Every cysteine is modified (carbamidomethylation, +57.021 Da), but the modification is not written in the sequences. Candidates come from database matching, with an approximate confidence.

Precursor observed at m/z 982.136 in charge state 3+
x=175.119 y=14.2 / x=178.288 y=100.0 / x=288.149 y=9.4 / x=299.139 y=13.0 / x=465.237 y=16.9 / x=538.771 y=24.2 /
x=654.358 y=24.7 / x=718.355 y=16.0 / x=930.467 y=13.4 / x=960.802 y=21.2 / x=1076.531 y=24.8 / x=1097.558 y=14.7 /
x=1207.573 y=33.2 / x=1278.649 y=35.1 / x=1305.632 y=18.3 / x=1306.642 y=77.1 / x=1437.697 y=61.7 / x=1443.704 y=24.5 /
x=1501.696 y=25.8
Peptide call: MRHYEIVFMVHPDQSEQVPGM[Oxidation]IER
Estimated confidence: 90%
Elemental formula: C128H198N36O38S3; Theoretical neutral mass: 2943.3830 Da; Backbone bonds with an ion: 8 of 23; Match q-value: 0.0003; Order not shown by the fragments: M1-R2, H3-V7, P12-V18, P19-E23
Fragment ions: 175.119: y1+, 288.149: b2+, 465.237: b7++, 538.771: b8++, 654.358: y6-CH4SO+, 718.355: y6+, 960.802: p-CH4SO+++, 1076.531: b8+, 1097.558: y10-CH4SO+, 1207.573: b9+, 1278.649: a10+, 1306.642: b10+, 1437.697: y13-CH4SO+, 1443.704: b11+, 1501.696: y13+

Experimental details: The analysed material came from Escherichia coli. Sample details: run type: fraction series; strain: K12; material: affinity pull-down eluate from cell lysate; genotype: SPA-tagged nusG; treatment: anti-FLAG pull-down, bait NusG; extract: sulfo-SDA crosslinked tryptic peptides, peptide size exclusion fraction; fraction: SEC fraction 07. Protease used: trypsin. The measurements were made on Orbitrap Fusion Lumos.